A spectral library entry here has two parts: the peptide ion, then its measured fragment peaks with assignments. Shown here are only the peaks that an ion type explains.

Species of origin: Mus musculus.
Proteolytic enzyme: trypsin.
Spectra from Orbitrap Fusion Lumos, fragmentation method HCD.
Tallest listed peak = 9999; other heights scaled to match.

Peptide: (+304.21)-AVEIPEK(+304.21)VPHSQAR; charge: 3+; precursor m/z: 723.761
  110.071 2697 = imm H
  175.119 3300 = y1
  305.214 3653 = whole tag
  348.256 1316 = a1
  376.252 4962 = b1
  461.248 1503 = y4
  475.321 3895 = b2
  604.363 7340 = b3
  678.333 1991 = y6-NH3
  688.426 2586 = b7^2
  695.360 9999 = y6
  717.446 5326 = b4
  726.916 6806 = y10^2
  737.958 2834 = b8^2
  758.474 2117 = internal-PEK(+304.21)V
  783.460 2209 = y11^2
  794.428 1805 = y7
  847.986 1178 = y12^2
  1226.732 1312 = y8
  1452.823 7403 = y10
Estimated probability: 0.99

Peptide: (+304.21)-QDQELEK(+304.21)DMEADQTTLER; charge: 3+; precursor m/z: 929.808
  158.092 412 = y1-NH3
  175.119 6112 = y1
  287.137 538 = y2-NH3
  304.161 704 = y2
  305.214 2781 = whole tag
  405.279 1328 = a1
  433.274 2665 = b1
  518.293 780 = y4
  548.299 5098 = b2
  619.342 1442 = y5
  676.358 1808 = b3
  729.388 980 = y6-H2O
  730.371 1001 = y6-NH3
  747.400 9999 = y6
  797.932 2221 = b8^2
  805.402 3233 = b4
  862.432 1687 = y7
  918.489 803 = b5
  927.973 999 = b10^2
  933.461 3105 = y8
  992.008 1123 = y14^2
  1021.007 1009 = b12^2
  1047.529 1136 = b6
  1062.512 959 = y9
  1112.034 990 = y16-NH3^2
  1193.547 5672 = y10
Estimated probability: 0.99

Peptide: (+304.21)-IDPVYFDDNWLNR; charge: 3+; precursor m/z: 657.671
  120.081 3132 = imm F
  136.076 7797 = imm Y
  159.092 833 = imm W
  175.119 1317 = y1
  272.135 615 = y2-NH3
  289.162 1091 = y2
  305.214 1167 = whole tag
  378.129 305 = internal-FDD
  390.304 908 = a1
  402.247 1504 = y3
  418.299 1975 = b1
  533.326 9999 = b2
  571.302 288 = y4-NH3
  588.327 1474 = y4
  630.379 4004 = b3
  685.344 345 = y5-NH3
  701.451 1627 = a4
  702.369 2448 = y5
  729.448 6069 = b4
  800.375 420 = y6-NH3
  817.394 2060 = y6
  864.515 315 = a5
  892.508 1080 = b5
  914.409 377 = y7-H2O
  915.395 383 = y7-NH3
  932.423 3598 = y7
  1062.469 425 = y8-NH3
  1079.491 3122 = y8
  1224.548 286 = y9-H2O
  1242.554 3227 = y9
Estimated probability: 0.99